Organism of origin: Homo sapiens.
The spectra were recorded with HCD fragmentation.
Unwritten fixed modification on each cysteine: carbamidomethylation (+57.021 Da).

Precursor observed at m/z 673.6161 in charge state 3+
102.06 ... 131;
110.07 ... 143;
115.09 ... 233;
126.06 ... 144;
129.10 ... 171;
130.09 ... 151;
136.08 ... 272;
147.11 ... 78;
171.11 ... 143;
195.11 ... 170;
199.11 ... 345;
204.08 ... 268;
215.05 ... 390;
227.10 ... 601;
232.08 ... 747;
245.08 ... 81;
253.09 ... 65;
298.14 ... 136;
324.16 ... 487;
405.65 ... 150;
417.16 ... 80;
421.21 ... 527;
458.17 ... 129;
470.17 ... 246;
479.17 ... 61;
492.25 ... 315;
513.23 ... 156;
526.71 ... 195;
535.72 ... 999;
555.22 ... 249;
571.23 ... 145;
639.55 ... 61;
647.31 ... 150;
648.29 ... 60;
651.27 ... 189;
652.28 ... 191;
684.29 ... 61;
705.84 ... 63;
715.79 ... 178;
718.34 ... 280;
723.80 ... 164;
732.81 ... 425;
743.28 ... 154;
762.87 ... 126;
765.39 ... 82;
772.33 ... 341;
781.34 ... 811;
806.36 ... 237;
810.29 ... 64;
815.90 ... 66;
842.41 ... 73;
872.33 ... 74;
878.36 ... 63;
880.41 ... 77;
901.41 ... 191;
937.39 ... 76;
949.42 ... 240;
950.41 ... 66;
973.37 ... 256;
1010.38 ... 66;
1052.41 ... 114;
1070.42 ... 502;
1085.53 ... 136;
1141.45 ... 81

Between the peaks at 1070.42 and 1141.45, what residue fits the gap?
The spacing of 71.03 matches alanine (A), whose residue mass is 71.04.

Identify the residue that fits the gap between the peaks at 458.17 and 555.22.
The match is proline (P): gap 97.05, residue mass 97.05.

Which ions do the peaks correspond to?
102.06: Imm-E | 110.07: Imm-H | 171.11: PT-CO internal | 195.11: PP internal | 199.11: PT internal | 204.08: a2 | 227.10: PE internal | 232.08: b2 | 245.08: ED internal | 253.09: DH internal | 298.14: PEA internal | 324.16: PEP internal | 421.21: PEPP internal | 458.17: b4 | 492.25: PPPEA internal | 513.23: y4 | 526.71: y9-H2O²⁺ | 535.72: y9²⁺ | 555.22: b5 | 571.23: y10²⁺ | 647.31: PEPPPE internal | 652.28: b6 | 684.29: y12²⁺ | 723.80: y13-H2O²⁺ | 732.81: y13²⁺ | 743.28: y6 | 772.33: y14-H2O²⁺ | 781.34: y14²⁺ | 872.33: y7 | 878.36: b8 | 949.42: b9 | 973.37: y8 | 1052.41: y9-H2O | 1070.42: y9 | 1141.45: y10

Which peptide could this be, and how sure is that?
ACPEPPPEAPTEDDHDEL
Certainty: confident, 99%
Competing matches: none